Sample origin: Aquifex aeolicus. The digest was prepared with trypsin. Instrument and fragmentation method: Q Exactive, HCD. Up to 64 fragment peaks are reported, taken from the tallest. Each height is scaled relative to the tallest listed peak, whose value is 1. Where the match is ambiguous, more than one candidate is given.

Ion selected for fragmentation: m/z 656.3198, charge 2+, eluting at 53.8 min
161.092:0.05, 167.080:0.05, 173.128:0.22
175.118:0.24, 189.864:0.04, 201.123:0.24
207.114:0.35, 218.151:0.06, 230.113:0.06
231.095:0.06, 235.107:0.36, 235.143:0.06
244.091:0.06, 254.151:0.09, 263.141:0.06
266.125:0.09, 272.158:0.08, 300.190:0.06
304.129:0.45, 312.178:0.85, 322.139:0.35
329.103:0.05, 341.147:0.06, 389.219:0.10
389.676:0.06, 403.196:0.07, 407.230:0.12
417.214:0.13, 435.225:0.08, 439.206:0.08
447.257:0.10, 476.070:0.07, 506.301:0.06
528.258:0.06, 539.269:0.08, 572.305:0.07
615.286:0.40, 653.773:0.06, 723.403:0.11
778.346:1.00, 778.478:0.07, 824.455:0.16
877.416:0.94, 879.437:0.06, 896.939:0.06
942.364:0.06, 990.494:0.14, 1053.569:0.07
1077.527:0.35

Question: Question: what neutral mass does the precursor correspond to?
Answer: Neutral mass: 1310.625 Da; formula: (m/z − 1.00728) × 2.

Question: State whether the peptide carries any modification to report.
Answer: The answer is no.

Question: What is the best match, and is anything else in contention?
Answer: YASIVYSTDHR
P(correct): 0.99

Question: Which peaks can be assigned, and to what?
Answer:
- 175.118: y1
- 312.178: y2
- 528.258: y4
- 615.286: y5
- 778.346: y6
- 389.676: y6²⁺
- 877.416: y7
- 439.206: y7²⁺
- 990.494: y8
- 1077.527: y9
- 539.269: y9²⁺
- 235.107: b2
- 322.139: b3
- 435.225: b4
- 304.129: b3-H2O
- 417.214: b4-H2O
- 207.114: a2
- 407.230: a4
- 173.128: int SI-CO
- 201.123: int SI
- 235.143: int VY-CO
- 254.151: int ASI-H2O
- 263.141: int VY
- 272.158: int ASI
- 300.190: int SIV

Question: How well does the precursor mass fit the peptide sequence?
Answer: Since the calculated m/z is 656.3200, the error works out to -0.4 ppm.

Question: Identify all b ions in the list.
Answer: b2, b3 and b4.